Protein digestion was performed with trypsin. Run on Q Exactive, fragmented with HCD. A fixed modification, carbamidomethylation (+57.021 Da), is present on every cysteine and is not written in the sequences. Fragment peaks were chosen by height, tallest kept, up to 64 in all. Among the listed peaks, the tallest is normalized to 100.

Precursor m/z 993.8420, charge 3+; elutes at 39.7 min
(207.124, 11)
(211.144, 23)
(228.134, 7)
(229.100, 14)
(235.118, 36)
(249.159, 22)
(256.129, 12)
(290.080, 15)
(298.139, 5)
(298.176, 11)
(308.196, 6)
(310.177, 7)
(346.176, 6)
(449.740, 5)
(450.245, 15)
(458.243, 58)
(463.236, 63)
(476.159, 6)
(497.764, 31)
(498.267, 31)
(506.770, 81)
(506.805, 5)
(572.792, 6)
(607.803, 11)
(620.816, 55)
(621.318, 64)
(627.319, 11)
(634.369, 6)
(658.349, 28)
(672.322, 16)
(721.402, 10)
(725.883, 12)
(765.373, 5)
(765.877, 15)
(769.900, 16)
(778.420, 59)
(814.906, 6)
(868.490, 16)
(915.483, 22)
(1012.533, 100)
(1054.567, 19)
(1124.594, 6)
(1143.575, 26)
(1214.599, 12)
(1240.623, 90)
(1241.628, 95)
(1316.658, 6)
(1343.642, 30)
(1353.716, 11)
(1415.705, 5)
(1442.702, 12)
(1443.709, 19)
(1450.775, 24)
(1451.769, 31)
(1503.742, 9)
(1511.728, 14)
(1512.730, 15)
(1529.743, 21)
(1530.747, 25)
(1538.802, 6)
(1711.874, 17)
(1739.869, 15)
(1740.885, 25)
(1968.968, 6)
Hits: {"ATTDIRPIWCEVSPLPMPHGSAIFQR": 0.99}
Modifications: only the fixed ones
Formula: C133H207N37O37S2
Assignments:
  207.124 internal PH-CO
  211.144 internal PI
  229.100 internal PM
  235.118 internal PH
  256.129 b3-H2O
  290.080 internal CE
  298.176 internal SPL
  308.196 internal PLP
  450.245 y3
  458.243 y8 2+
  476.159 internal WCE
  497.764 y9-H2O 2+
  498.267 y9-H2O 2+ isotope
  506.770 y9 2+
  607.803 b10 2+
  620.816 y11 2+
  621.318 y11 2+ isotope
  634.369 y5
  658.349 b6
  672.322 b11 2+
  721.402 y6
  725.883 y13 2+
  765.373 b13 2+
  778.420 y7
  868.490 b8
  915.483 y8
  1012.533 y9
  1054.567 b9
  1143.575 y10
  1214.599 b10
  1240.623 y11
  1241.628 y11 isotope
  1343.642 b11
  1353.716 y12
  1442.702 b12
  1443.709 b12 isotope
  1450.775 y13
  1451.769 y13 isotope
  1511.728 b13-H2O
  1512.730 b13-NH3
  1529.743 b13
  1530.747 b13 isotope
  1711.874 a15
  1739.869 b15
  1740.885 b15 isotope